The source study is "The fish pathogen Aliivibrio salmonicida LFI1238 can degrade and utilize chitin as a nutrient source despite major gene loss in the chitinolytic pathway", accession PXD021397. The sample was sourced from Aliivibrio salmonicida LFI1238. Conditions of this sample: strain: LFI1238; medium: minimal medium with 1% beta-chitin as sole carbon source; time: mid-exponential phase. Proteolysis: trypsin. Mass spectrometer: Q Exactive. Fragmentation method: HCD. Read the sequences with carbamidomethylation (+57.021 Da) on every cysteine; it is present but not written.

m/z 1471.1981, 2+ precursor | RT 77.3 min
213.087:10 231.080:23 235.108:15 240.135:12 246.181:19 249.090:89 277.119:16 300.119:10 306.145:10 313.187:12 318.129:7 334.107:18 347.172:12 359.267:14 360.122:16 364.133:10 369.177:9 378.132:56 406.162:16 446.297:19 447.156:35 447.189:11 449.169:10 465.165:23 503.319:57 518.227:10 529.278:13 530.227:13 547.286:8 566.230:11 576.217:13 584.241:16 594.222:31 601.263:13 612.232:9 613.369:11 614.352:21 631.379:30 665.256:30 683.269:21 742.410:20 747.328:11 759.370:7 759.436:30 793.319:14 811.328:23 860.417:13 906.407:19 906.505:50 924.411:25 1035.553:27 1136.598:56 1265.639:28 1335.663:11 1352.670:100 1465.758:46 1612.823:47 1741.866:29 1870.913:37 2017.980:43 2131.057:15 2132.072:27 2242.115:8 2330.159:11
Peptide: M(ox)TESFAQLFEEFLSETEFQQGSIVK
Confidence in the match: 99%
Precursor mass error: +2.6 ppm; Protein's organism: Aliivibrio salmonicida; Observed mass: 2940.382 Da; Stretches of unproven order: M1-T2, V24-K25
Ion assignments:
231.080	b2-H2O
235.108	internal SF
246.181	y2
249.090	b2
277.119	internal FE
300.119	internal TES-H2O
306.145	internal SFA
313.187	internal AQL
318.129	internal TES
347.172	internal FAQ
359.267	y3
360.122	b3-H2O
378.132	b3
406.162	internal FEE
446.297	y4
447.156	b4-H2O
465.165	b4
503.319	y5
584.241	a5
594.222	b5-H2O
612.232	b5
613.369	y6-H2O
614.352	y6-NH3
631.379	y6
665.256	b6-H2O
683.269	b6
742.410	y7-NH3
747.328	b7-CH4SO
759.436	y7
793.319	b7-H2O
811.328	b7
860.417	b8-CH4SO
906.407	b8-H2O
906.505	y8
924.411	b8
1035.553	y9
1136.598	y10
1265.639	y11
1352.670	y12
1465.758	y13
1612.823	y14
1741.866	y15
1870.913	y16
2017.980	y17
2131.057	y18
2132.072	y18 iso1
2330.159	y20